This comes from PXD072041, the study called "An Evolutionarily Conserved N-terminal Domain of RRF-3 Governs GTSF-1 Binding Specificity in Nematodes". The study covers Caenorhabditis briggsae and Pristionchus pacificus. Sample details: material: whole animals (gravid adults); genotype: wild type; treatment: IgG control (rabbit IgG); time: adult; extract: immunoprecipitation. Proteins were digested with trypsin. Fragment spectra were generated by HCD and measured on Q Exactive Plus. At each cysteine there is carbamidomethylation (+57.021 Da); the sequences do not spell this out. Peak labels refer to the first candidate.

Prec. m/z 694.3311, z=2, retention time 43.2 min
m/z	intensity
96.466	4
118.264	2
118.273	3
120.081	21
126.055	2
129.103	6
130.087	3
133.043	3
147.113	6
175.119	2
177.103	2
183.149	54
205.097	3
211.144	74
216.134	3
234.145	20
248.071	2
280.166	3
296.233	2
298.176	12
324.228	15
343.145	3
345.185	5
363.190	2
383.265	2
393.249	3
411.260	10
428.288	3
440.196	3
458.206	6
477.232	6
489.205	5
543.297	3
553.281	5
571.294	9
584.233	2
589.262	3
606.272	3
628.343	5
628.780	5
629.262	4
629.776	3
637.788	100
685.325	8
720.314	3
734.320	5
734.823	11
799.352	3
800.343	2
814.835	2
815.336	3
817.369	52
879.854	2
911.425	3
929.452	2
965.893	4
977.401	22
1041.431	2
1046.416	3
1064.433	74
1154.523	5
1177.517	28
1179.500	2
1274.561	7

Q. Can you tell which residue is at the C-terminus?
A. Lysine, symbol K.

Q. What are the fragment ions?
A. 637.79 -> y11^2+, 211.14 -> b2, 1064.43 -> y9, 183.15 -> a2, 817.37 -> y7, 1177.52 -> y10, 977.40 -> y8, 234.15 -> y2, 324.23 -> b3, 298.18 -> internal-PIS, 411.26 -> b4, 571.29 -> b5, 685.33 -> parent-H2O^2+, 1274.56 -> y11, 147.11 -> y1, 477.23 -> y4, 129.10 -> y1-H2O, 458.21 -> internal-PISC, 489.21 -> y8^2+, 628.78 -> y11-H2O^2+, 1154.52 -> b10, 553.28 -> b5-H2O, 720.31 -> y6, 589.26 -> y10^2+, 1046.42 -> y9-H2O, 133.04 -> imm(C(cam)), 216.13 -> y2-H2O, 130.09 -> y1-NH3, 280.17 -> internal-PIS-H2O, 606.27 -> y5, 911.43 -> b8, 543.30 -> a5, 393.25 -> b4-H2O, 799.35 -> y7-H2O, 584.23 -> internal-PNENE, 248.07 -> internal-SC, 800.34 -> y7-NH3, 363.19 -> y3, 296.23 -> a3, 383.27 -> a4

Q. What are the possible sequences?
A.
  LPISCPNENESK	0.99

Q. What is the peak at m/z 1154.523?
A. m/z: 1154.523 | Ion: b10 | Description: the first 10 residues (LPISCPNENE), charge 1+